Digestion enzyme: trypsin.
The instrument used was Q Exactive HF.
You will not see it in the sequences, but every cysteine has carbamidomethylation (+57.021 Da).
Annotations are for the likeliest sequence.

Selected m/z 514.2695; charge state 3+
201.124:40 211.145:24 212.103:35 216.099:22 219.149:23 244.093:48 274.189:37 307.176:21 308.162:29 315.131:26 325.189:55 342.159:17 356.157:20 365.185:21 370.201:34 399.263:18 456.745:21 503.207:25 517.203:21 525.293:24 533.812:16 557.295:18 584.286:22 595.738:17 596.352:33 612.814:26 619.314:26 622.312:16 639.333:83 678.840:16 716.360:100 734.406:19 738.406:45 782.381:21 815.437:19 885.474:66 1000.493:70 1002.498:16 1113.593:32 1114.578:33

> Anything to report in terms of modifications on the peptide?
None to report.

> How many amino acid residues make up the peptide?
13 residues in total.

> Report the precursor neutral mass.
That works out to 1539.787 Da: (m/z − 1.00728) × 3.

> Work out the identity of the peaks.
y2: 274.189
y4: 525.293
y5: 639.333
y6: 738.406
y7: 885.474
y8: 1000.493
y9: 1113.593
y9++: 557.295
y11++: 678.840
y5-NH3: 622.312
y10-NH3++: 612.814
int(ADQ): 315.131

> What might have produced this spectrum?
IADQLDFVNHNVR, probability 99%

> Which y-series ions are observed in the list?
y2, y4, y5, y6, y7, y8, y9 and y11.